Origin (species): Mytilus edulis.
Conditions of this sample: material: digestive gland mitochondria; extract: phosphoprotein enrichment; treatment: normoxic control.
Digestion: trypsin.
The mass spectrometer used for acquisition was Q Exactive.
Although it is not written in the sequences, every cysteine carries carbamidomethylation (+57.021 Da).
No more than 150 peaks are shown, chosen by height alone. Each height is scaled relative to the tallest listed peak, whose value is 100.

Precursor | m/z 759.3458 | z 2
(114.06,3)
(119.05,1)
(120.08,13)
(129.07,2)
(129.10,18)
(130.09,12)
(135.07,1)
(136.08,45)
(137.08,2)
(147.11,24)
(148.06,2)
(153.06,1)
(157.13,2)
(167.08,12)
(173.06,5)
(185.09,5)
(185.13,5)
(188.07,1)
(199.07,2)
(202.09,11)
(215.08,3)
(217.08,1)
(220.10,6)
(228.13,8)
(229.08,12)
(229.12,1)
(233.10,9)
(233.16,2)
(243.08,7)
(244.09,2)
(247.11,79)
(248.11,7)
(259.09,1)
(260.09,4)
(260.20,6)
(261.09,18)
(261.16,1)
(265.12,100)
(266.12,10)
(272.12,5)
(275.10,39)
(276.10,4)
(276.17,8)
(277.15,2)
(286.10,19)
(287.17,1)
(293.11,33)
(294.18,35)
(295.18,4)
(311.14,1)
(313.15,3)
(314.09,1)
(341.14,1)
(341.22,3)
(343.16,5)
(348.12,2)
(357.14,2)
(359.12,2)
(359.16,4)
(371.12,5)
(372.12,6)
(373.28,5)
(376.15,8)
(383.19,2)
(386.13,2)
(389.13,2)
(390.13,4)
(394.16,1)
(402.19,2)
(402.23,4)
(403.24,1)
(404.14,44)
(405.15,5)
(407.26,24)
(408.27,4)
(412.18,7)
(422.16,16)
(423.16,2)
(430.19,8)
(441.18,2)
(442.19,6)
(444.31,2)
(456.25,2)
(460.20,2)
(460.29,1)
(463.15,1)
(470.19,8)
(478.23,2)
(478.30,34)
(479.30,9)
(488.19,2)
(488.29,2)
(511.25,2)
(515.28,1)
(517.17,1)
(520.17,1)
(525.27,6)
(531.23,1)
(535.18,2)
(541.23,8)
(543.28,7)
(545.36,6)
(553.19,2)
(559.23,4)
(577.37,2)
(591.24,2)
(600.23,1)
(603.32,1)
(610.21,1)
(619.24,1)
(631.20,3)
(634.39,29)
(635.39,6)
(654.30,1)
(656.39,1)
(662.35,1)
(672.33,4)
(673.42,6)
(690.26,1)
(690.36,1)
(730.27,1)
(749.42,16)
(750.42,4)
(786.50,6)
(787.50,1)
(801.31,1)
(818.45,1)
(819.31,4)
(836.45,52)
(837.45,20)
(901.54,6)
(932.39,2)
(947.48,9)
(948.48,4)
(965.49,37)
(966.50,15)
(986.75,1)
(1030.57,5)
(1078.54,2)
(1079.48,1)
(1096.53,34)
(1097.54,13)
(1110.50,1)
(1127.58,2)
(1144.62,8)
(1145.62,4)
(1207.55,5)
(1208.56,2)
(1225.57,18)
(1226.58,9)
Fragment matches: 147.11: y1 +K | 294.18: y2 +F | 407.26: y3 +L | 478.30: y4 +A | 577.37: y5 +V | 634.39: y6 +G | 749.42: y7 +D | 836.45: y8 +S | 965.49: y9 +E | 1096.53: y10 +M | 1225.57: y11 +E | 293.11: b2 +EY | 422.16: b3 +E | 129.10: y1-H2O | 130.09: y1-NH3 | 276.17: y2-H2O | 277.15: y2-NH3 | 460.29: y4-H2O | 947.48: y9-H2O | 1207.55: y11-H2O | 275.10: b2-H2O | 404.14: b3-H2O | 535.18: b4-H2O | 265.12: a2 | 394.16: a3 | 157.13: internal-AL-CO | 173.06: internal-DG | 185.13: internal-AL | 199.07: internal-ES-H2O | 217.08: internal-ES | 228.13: internal-GVA | 233.10: internal-EM-CO | 233.16: internal-LF-CO | 243.08: internal-EM-H2O | 260.09: internal-SDG | 261.09: internal-EM | 261.16: internal-LF | 272.12: internal-DGV | 341.22: internal-GVAL | 343.16: internal-DGVA | 348.12: internal-MES | 359.16: internal-SDGV | 372.12: internal-EME-H2O | 389.13: internal-ESDG | 390.13: internal-EME | 463.15: internal-MESD | 120.08: immonium F | 136.08: immonium Y | 137.08: immonium Y iso1 | 266.12: a2 iso1 | 276.10: b2-H2O iso1 | 295.18: y2 iso1 | 405.15: b3-H2O iso1 | 408.27: y3 iso1 | 423.16: b3 iso1 | 479.30: y4 iso1 | 635.39: y6 iso1 | 750.42: y7 iso1 | 837.45: y8 iso1 | 966.50: y9 iso1 | 1097.54: y10 iso1 | 1208.56: y11-H2O iso1
What it could be:
1. EYEMESDGVALFK (confidence 0.99)
Mods: none | Molecular formula: C67H100N14O24S | Precursor error: +1.0 ppm | Share of listed intensity explained: 69% | Backbone bonds with an ion: 11 of 12 | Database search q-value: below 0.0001 | Taxon: Mytilus edulis | Measured neutral mass: 1516.677 Da | Order not fixed by the main ion series: E1-Y2